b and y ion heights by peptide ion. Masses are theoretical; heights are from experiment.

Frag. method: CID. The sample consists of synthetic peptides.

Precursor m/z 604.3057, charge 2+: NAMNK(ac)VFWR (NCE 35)
175.119 0.06 <y1> / 186.087 0.07 <b2> / 317.128 0.24 <b3> / 361.198 0.81 <y2> / 431.171 0.10 <b4> /
446.245 0.02 <y6^2> / 508.267 0.99 <y3> / 511.766 0.80 <y7^2> / 547.284 0.21 <y8^2> / 607.335 0.01 <y4> /
700.345 0.36 <b6> / 777.441 0.30 <y5> / 847.413 0.29 <b7> / 891.484 1.00 <y6> / 1022.524 0.58 <y7> /
1033.492 0.18 <b8>

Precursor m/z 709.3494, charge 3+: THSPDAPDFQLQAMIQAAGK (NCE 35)
204.134 0.04 <y2> / 275.171 0.05 <y3> / 326.146 0.01 <b3> / 346.208 0.14 <y4> / 459.247 0.06 <y9^2> /
474.267 0.16 <y5> / 484.709 0.06 <b9^2> / 515.789 0.07 <y10^2> / 538.226 0.03 <b5> / 548.738 0.17 <b10^2> /
579.819 0.03 <y11^2> / 587.351 0.23 <y6> / 605.280 0.40 <b11^2> / 609.263 0.11 <b6> / 653.353 0.05 <y12^2> /
669.310 0.24 <b12^2> / 718.392 0.24 <y7> / 759.393 0.14 <y14^2> / 770.348 0.26 <b14^2> / 789.429 0.32 <y8> /
794.911 0.01 <y15^2> / 821.342 0.07 <b8> / 826.891 0.25 <b15^2> / 890.920 0.27 <b16^2> / 900.951 0.04 <y17^2> /
917.487 0.33 <y9> / 926.438 0.19 <b17^2> / 944.467 0.07 <y18^2> / 961.957 1.00 <b18^2> / 968.411 0.03 <b9> /
990.468 0.15 <b19^2> / 1030.571 0.11 <y10> / 1096.469 0.09 <b10> / 1209.553 0.04 <b11>

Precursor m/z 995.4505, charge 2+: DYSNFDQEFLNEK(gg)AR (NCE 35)
366.130 0.02 <b3> / 480.173 0.03 <b4> / 488.294 0.32 <y3> / 617.337 0.36 <y4> / 624.820 0.01 <y9^2> /
627.241 0.24 <b5> / 682.334 0.01 <y10^2> / 731.379 1.00 <y5> / 742.268 0.10 <b6> / 755.868 0.11 <y11^2> /
812.889 0.23 <y12^2> / 844.464 0.67 <y6> / 856.405 0.48 <y13^2> / 870.326 0.08 <b7> / 937.937 0.71 <y14^2> /
991.532 0.01 <y7> / 999.369 0.02 <b8> / 1120.575 0.46 <y8> / 1146.438 0.14 <b9> / 1248.633 0.47 <y9> /
1259.521 0.18 <b10> / 1363.660 0.55 <y10> / 1373.564 0.06 <b11> / 1502.607 0.10 <b12> / 1510.729 0.13 <y11> /
1624.771 0.01 <y12> / 1711.803 0.02 <y13> / 1744.745 0.07 <b13> / 1815.782 0.06 <b14>

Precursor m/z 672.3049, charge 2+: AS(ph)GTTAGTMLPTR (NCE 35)
239.043 0.02 <b2> / 276.167 0.02 <y2> / 296.064 0.01 <b3> / 359.699 0.03 <y6^2> / 373.219 1.00 <y3> /
397.112 0.02 <b4> / 423.729 0.02 <y8^2> / 474.253 0.03 <y9^2> / 486.303 0.49 <y4> / 498.160 0.06 <b5> /
524.776 0.03 <y10^2> / 553.287 0.02 <y11^2> / 569.197 0.06 <b6> / 617.344 0.24 <y5> / 626.218 0.02 <b7> /
718.392 0.15 <y6> / 727.266 0.01 <b8> / 775.413 0.65 <y7> / 846.450 0.18 <y8> / 858.306 0.08 <b9> /
947.498 0.12 <y9> / 971.390 0.13 <b10> / 1048.546 0.03 <y10> / 1105.567 0.03 <y11> / 1169.491 0.02 <b12>

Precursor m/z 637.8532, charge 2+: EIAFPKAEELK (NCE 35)
243.134 0.07 <b2> / 260.197 0.22 <y2> / 314.171 0.11 <b3> / 359.211 0.01 <y6^2> / 389.239 0.04 <y3> /
407.737 0.19 <y7^2> / 443.737 0.04 <b8^2> / 461.239 0.04 <b4> / 481.271 0.15 <y8^2> / 508.258 0.01 <b9^2> /
516.790 0.28 <y9^2> / 518.282 0.03 <y4> / 558.292 0.03 <b5> / 564.800 0.02 <b10^2> / 573.332 0.19 <y10^2> /
589.319 0.10 <y5> / 686.387 0.03 <b6> / 717.414 0.05 <y6> / 814.467 1.00 <y7> / 886.467 0.09 <b8> /
961.535 0.16 <y8> / 1015.509 0.28 <b9> / 1032.572 0.22 <y9> / 1128.594 0.06 <b10>

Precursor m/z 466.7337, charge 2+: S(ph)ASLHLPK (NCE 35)
147.113 0.13 <y1> / 239.043 0.06 <b2> / 244.166 1.00 <y2> / 247.658 0.18 <y4^2> / 288.613 0.03 <b5^2> /
304.200 0.03 <y5^2> / 326.075 0.10 <b3> / 345.155 0.03 <b6^2> / 347.716 0.48 <y6^2> / 357.250 0.50 <y3> /
383.235 0.93 <y7^2> / 393.681 0.04 <b7^2> / 439.159 0.15 <b4> / 494.309 0.28 <y4> / 576.218 0.29 <b5> /
607.393 0.23 <y5> / 689.302 0.69 <b6> / 694.425 0.30 <y6> / 786.355 0.08 <b7>

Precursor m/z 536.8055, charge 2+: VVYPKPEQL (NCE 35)
199.144 0.23 <b2> / 260.160 0.01 <y2> / 356.205 0.01 <y6^2> / 362.207 0.25 <b3> / 389.203 0.01 <y3> /
437.737 1.00 <y7^2> / 471.258 0.17 <b8^2> / 486.256 0.03 <y4> / 487.271 0.01 <y8^2> / 614.351 0.02 <y5> /
711.404 0.74 <y6> / 813.451 0.03 <b7> / 874.467 0.63 <y7> / 941.509 0.07 <b8>

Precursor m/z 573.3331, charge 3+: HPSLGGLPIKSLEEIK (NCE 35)
235.119 0.33 <b2> / 260.197 0.32 <y2> / 380.211 0.03 <b8^2> / 389.239 0.05 <y3> / 423.750 0.07 <y7^2> /
436.753 0.01 <b9^2> / 480.292 0.01 <y8^2> / 492.257 0.03 <b5> / 500.801 0.04 <b10^2> / 518.282 0.04 <y4> /
528.819 0.29 <y9^2> / 544.317 0.04 <b11^2> / 549.278 0.07 <b6> / 600.859 0.01 <b12^2> / 613.871 0.01 <y11^2> /
631.366 0.05 <y5> / 642.382 0.05 <y12^2> / 662.362 0.23 <b7> / 665.380 0.05 <b13^2> / 698.924 0.21 <y13^2> /
718.398 0.30 <y6> / 729.901 0.32 <b14^2> / 742.440 1.00 <y14^2> / 759.415 0.03 <b8> / 786.443 0.10 <b15^2> /
790.967 0.73 <y15^2> / 846.493 0.14 <y7> / 872.499 0.15 <b9> / 959.577 0.03 <y8> / 1056.630 0.08 <y9>

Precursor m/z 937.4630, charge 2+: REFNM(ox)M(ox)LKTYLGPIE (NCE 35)
358.197 0.29 <y3> / 415.219 0.43 <y4> / 528.303 0.29 <y5> / 691.366 0.29 <y6> / 792.414 0.14 <y7> /
841.333 0.29 <b6> / 863.936 1.00 <b14^2> / 920.509 0.29 <y8> / 954.417 0.43 <b7> / 1082.512 0.29 <b8> /
1183.560 0.14 <b9> / 1346.623 0.29 <b10> / 1459.707 0.43 <b11> / 1516.729 0.29 <b12>

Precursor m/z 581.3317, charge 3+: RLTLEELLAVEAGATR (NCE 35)
175.119 0.02 <y1> / 276.167 0.09 <y2> / 347.204 0.16 <y3> / 352.190 0.03 <y7^2> / 371.240 0.01 <b3> /
387.709 0.06 <y8^2> / 404.225 0.65 <y4> / 428.250 0.07 <b7^2> / 444.251 0.02 <y9^2> / 475.262 0.27 <y5> /
484.792 0.22 <b8^2> / 520.311 0.35 <b9^2> / 569.845 0.56 <b10^2> / 604.305 0.26 <y6> / 613.367 0.05 <b5> /
634.366 0.60 <b11^2> / 669.885 1.00 <b12^2> / 686.378 0.01 <y13^2> / 698.396 0.35 <b13^2> / 703.373 0.16 <y7> /
733.914 0.20 <b14^2> / 742.409 0.03 <b6> / 774.410 0.12 <y8> / 784.438 0.12 <b15^2> / 855.493 0.09 <b7> /
887.495 0.01 <y9> / 968.578 0.06 <b8> / 1039.615 0.11 <b9> / 1138.683 0.02 <b10>

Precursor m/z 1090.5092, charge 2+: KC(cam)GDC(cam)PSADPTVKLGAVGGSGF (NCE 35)
424.183 0.01 <y5> / 461.181 0.09 <b4> / 523.251 0.02 <y6> / 621.212 0.04 <b5> / 651.310 0.03 <y8> /
652.846 0.01 <y14^2> / 764.394 0.05 <y9> / 765.358 0.03 <b14^2> / 805.297 0.02 <b7> / 829.387 0.02 <b16^2> /
860.422 0.02 <y18^2> / 876.334 0.06 <b8> / 878.921 0.08 <b17^2> / 892.489 0.15 <y10> / 907.432 0.03 <b18^2> /
935.943 0.02 <b19^2> / 979.459 0.04 <b20^2> / 991.361 1.00 <b9> / 1007.970 0.05 <b21^2> / 1026.462 0.07 <y21^2> /
1189.658 0.92 <y13> / 1288.530 0.15 <b12> / 1304.684 0.05 <y14> / 1375.722 0.01 <y15> / 1416.625 0.04 <b13> /
1462.754 0.01 <y16> / 1529.709 0.04 <b14> / 1559.806 0.08 <y17> / 1586.730 0.02 <b15> / 1657.767 0.03 <b16> /
1719.837 0.09 <y18> / 1891.885 0.01 <y20>

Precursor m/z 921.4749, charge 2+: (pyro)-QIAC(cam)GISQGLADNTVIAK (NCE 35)
296.160 0.04 <b3> / 331.234 0.29 <y3> / 430.302 0.14 <y4> / 456.191 0.08 <b4> / 472.774 0.05 <y9^2> /
501.285 0.03 <y10^2> / 513.213 0.26 <b5> / 531.350 0.08 <y5> / 565.314 0.04 <y11^2> / 608.830 0.06 <y12^2> /
626.297 0.72 <b6> / 645.393 0.22 <y6> / 665.372 0.07 <y13^2> / 693.883 0.87 <y14^2> / 713.329 0.18 <b7> /
760.420 0.52 <y7> / 773.898 0.77 <y15^2> / 809.417 0.65 <y16^2> / 831.457 0.68 <y8> / 841.387 0.15 <b8> /
898.409 0.69 <b9> / 944.541 0.19 <y9> / 1001.563 0.73 <y10> / 1011.493 0.44 <b10> / 1082.530 0.26 <b11> /
1129.621 0.25 <y11> / 1197.557 0.11 <b12> / 1216.653 1.00 <y12> / 1311.600 0.07 <b13> / 1329.737 0.04 <y13> /
1386.759 0.60 <y14> / 1412.647 0.13 <b14> / 1511.716 0.20 <b15> / 1624.800 0.32 <b16> / 1695.837 0.22 <b17>

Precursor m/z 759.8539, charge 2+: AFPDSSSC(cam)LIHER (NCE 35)
304.162 0.02 <y2> / 441.220 0.08 <y3> / 544.761 0.08 <y9^2> / 554.305 0.03 <y4> / 650.801 1.00 <y11^2> /
667.389 0.02 <y5> / 672.798 0.02 <b12^2> / 692.289 0.01 <b7> / 724.335 0.04 <y12^2> / 827.419 0.03 <y6> /
914.451 0.03 <y7> / 965.403 0.01 <b9> / 1001.483 0.02 <y8> / 1078.487 0.02 <b10> / 1088.515 0.04 <y9> /
1203.542 0.02 <y10> / 1215.546 0.03 <b11> / 1300.595 0.05 <y11> / 1344.589 0.02 <b12>

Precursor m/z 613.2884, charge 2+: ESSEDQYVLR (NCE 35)
175.119 0.11 <y1> / 217.082 0.07 <b2> / 288.203 1.00 <y2> / 304.114 0.03 <b3> / 339.700 0.02 <y5^2> /
387.271 0.82 <y3> / 397.214 0.12 <y6^2> / 433.157 0.03 <b4> / 505.251 0.31 <y8^2> / 548.183 0.11 <b5> /
550.335 0.78 <y4> / 676.242 0.04 <b6> / 678.393 0.35 <y5> / 793.420 0.55 <y6> / 839.305 0.04 <b7> /
922.463 0.09 <y7> / 938.374 0.06 <b8> / 1009.495 0.18 <y8> / 1051.458 0.07 <b9>